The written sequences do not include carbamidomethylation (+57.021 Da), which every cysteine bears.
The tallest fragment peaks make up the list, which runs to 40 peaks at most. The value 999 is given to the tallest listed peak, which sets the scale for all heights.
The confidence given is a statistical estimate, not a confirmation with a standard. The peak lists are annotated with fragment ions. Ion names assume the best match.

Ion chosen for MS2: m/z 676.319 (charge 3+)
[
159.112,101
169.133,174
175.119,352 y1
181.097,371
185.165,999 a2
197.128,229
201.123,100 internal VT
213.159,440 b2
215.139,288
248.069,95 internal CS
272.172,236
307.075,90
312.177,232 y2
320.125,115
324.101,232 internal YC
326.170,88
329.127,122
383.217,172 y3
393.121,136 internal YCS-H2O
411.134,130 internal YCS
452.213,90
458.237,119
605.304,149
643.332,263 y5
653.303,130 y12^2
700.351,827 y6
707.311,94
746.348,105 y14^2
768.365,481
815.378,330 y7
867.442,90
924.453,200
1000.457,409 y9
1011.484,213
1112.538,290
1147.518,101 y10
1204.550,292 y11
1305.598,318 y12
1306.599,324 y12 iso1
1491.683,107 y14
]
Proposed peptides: {"LVYCSVTGFGQDGPYAHR": "99%"}
Mods: only the fixed ones; Bonds covered: 12 of 17; From protein: CAIB/BAIF family protein (SPO0820, Q5LV82); Position in protein: 122-139

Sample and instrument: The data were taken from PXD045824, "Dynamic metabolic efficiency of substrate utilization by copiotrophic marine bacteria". Species listed for the study: Alteromonas macleodii and Ruegeria pomeroyi DSS-3. Proteins were subjected to digestion with trypsin. The mass spectrometer was Orbitrap Fusion.